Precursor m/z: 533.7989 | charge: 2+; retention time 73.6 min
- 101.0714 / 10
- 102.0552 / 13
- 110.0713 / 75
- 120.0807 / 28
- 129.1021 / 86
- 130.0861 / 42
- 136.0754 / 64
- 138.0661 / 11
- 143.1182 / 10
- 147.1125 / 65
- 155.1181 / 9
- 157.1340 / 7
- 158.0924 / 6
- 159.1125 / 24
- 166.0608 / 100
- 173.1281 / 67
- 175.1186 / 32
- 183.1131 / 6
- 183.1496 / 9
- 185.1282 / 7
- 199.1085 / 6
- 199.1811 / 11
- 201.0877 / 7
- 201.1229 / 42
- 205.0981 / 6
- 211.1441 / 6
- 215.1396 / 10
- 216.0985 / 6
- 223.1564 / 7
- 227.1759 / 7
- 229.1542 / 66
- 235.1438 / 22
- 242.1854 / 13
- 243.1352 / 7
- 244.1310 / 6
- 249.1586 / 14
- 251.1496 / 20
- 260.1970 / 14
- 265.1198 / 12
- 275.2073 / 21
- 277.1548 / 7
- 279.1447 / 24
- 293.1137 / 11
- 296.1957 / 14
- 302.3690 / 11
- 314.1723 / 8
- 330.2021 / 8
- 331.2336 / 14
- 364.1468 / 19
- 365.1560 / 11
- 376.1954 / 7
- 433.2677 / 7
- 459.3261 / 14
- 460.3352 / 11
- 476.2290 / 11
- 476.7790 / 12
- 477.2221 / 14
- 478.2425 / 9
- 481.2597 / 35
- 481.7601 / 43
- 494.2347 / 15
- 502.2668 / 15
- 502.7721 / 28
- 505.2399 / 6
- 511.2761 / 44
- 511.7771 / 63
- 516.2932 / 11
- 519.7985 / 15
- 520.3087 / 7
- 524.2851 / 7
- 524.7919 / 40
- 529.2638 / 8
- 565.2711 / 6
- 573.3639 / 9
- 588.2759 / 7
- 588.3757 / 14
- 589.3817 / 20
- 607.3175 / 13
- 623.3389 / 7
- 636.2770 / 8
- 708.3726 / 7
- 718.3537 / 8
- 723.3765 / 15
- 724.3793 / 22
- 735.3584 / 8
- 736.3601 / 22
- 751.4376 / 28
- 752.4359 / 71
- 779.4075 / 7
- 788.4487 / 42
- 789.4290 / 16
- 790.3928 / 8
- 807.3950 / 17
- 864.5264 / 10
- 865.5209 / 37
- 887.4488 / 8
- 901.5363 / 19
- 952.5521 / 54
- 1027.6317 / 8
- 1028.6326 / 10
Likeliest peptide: [+27.9949]-HLSQLEAIK (high, 85%)
Calculated monoisotopic mass: 1065.5819 Da | Matched intensity: 35% | Cleavages seen: 7 of 8 | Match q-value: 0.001 | Neutral mass: 1065.583 Da
Ion assignments: 101.0714: imm Q, 102.0552: imm E, 110.0713: imm H, 129.1021: y1-H2O, 130.0861: y1-NH3, 138.0661: a1, 147.1125: y1, 166.0608: b1, 242.1854: y2-H2O, 251.1496: a2, 260.1970: y2, 279.1447: b2, 314.1723: LEA internal, 331.2336: y3, 476.2290: b4-H2O, 494.2347: b4, 524.7919: precursor-H2O++, 573.3639: y5, 607.3175: b5, 708.3726: a6, 718.3537: b6-H2O, 736.3601: b6, 779.4075: a7, 788.4487: y7, 807.3950: b7, 901.5363: y8

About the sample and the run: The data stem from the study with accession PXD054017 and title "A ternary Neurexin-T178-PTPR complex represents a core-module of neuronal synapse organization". The study covers Mus musculus and Rattus norvegicus. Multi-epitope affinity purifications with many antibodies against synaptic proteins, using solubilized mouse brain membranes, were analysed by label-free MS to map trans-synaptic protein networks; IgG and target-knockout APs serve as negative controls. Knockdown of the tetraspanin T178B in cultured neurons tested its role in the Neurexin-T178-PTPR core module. Recorded for this sample: material: brain membrane fraction; treatment: none (input membranes); method: Q Exactive HF-X, HCD top25. Digestion protease: trypsin. Method used for fragmentation: HCD.